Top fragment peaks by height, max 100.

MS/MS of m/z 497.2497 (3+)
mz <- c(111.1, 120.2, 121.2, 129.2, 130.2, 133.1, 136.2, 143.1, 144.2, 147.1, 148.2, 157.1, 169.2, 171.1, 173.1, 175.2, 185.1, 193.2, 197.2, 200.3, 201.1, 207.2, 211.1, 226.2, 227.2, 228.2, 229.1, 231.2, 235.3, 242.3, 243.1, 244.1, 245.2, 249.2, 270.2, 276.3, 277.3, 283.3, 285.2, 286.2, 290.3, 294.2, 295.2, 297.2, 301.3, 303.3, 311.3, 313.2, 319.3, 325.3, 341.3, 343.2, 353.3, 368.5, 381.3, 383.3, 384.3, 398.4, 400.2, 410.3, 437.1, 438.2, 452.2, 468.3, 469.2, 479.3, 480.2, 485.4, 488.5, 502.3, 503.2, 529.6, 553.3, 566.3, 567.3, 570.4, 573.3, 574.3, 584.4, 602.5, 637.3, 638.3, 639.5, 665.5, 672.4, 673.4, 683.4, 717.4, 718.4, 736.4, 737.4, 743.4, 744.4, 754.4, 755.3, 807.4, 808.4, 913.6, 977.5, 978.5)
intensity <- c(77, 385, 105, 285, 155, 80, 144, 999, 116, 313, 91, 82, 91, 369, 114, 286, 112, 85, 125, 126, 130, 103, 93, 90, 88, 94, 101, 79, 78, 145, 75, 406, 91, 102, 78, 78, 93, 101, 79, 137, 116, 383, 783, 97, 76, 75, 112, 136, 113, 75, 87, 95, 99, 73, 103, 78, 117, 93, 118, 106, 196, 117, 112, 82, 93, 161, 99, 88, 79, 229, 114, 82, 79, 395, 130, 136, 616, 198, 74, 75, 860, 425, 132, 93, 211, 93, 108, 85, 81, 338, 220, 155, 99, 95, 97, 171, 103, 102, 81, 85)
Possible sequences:
1. GIDQVGLAVAEM[+15.9949]DR: 99%
Mods: oxidation on M12; Monoisotopic mass: 1488.7242 Da; Precursor mass error: +2.0 ppm; Intensity explained: 31%; Backbone bonds with an ion: 10 of 13; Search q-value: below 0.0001; Observed mass: 1488.727 Da; Residues whose order the peaks leave open: G1-I2, Q4-V5, E11-M12
Ions assigned: a2 143.1, y1-H2O 157.1, b2 171.1, y1 175.2, b3 286.2, y2 290.3, y5 2+ 319.3, b6-NH3 553.3, y4 566.3, y4 iso1 567.3, b6 570.4, y5 637.3, y5 iso1 638.3, b7 683.4, y6 736.4, b8 754.4, y7 807.4, y7 iso1 808.4, y9 977.5

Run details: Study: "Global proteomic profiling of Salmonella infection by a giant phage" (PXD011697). Material from Salmonella phage SPN3US was analysed. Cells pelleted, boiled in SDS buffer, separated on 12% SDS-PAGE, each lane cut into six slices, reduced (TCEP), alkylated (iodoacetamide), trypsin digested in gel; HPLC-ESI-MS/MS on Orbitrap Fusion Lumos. Experimental condition: material: cells; medium: M9CA medium with glucose. Proteins were cut into peptides with trypsin. Mass spectrometer: Orbitrap Fusion Lumos. Fragment m/z values are accurate only to about 0.5.